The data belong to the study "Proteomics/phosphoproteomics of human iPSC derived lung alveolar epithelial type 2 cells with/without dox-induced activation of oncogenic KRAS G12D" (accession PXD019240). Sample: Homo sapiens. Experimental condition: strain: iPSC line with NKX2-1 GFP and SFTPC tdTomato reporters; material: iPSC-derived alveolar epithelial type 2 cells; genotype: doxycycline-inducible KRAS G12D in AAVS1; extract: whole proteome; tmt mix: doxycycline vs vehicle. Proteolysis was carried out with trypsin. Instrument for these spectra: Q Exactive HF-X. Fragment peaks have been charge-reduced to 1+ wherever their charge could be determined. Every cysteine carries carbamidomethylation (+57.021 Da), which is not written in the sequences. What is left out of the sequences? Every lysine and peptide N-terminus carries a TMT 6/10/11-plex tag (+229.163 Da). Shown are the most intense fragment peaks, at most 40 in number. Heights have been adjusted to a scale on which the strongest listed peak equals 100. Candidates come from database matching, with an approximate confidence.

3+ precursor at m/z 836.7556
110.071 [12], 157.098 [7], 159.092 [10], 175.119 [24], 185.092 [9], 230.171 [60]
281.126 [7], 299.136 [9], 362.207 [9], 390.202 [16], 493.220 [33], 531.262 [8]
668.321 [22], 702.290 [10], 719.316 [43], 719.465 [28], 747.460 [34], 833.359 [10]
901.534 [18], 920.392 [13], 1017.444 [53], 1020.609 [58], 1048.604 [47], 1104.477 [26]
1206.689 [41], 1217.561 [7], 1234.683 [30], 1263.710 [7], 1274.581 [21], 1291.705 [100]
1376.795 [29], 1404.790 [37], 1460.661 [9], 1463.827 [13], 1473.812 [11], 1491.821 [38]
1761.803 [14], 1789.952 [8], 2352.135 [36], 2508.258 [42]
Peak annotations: y1 175.119, y4 493.220, y6 719.316, y7 833.359, y8 920.392, y9 1017.444, y10 1104.477, y11 1217.561, y12 1274.581, y13 1460.661, y16 1761.803, b1 390.202, b2 747.460, b4 901.534, b5 1048.604, b6 1234.683, b7 1291.705, b8 1404.790, b9 1491.821, b12 1789.952, y6-NH3 702.290, b9-H2O 1473.812, a1 362.207, a2 719.465, a5 1020.609, a6 1206.689, a7 1263.710, a8 1376.795, a9 1463.827, parent 2508.258, internal SP-CO 157.098, internal SP 185.092, internal PSN-H2O 281.126, internal PSN 299.136, immonium W 159.092, whole tag 230.171
Candidate: CKPGFWGLSPSNPEGCTR (very strong)
Mods: only the fixed ones | Precursor mass error: -0.2 ppm | Explained intensity: 92% | Cleavages seen: 13 of 17 | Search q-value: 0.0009 | Protein match: Laminin subunit alpha-5 (LAMA5, O15230) | Measured neutral mass: 2507.245 Da | Order not shown by the fragments: P3-G4, P13-E14, G15-T17